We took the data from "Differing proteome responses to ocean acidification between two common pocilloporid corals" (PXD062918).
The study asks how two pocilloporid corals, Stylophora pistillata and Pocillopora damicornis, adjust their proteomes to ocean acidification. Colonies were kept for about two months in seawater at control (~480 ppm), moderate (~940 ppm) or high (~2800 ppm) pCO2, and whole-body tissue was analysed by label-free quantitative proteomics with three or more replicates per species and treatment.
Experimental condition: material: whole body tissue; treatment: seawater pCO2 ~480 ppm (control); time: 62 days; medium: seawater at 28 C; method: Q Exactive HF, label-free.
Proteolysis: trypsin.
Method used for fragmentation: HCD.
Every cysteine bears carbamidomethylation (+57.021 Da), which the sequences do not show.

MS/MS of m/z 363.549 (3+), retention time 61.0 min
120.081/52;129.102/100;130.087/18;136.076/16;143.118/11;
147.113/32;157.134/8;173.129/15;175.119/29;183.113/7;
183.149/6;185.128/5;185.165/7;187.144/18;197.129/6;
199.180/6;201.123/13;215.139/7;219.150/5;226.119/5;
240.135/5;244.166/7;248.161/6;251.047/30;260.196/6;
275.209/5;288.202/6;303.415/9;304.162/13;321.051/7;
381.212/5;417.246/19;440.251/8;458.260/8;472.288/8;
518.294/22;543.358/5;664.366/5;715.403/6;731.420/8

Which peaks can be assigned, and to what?
175.119: y(1), 304.162: y(2), 417.246: y(3), 518.294: y(4), 458.260: b(4), 715.403: y(6)-NH3, 440.251: b(4)-H2O

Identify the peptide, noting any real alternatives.
KVETLTLER
Probability: 99%

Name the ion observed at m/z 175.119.
The identity of the m/z 175.119 peak is y(1): the last residue (R), charge 1+.

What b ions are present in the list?
b4.

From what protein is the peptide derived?
Uncharacterized protein (AWC38_SpisGene1471, A0A2B4SYK6), residues 785 to 793.

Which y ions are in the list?
y1, y2, y3 and y4.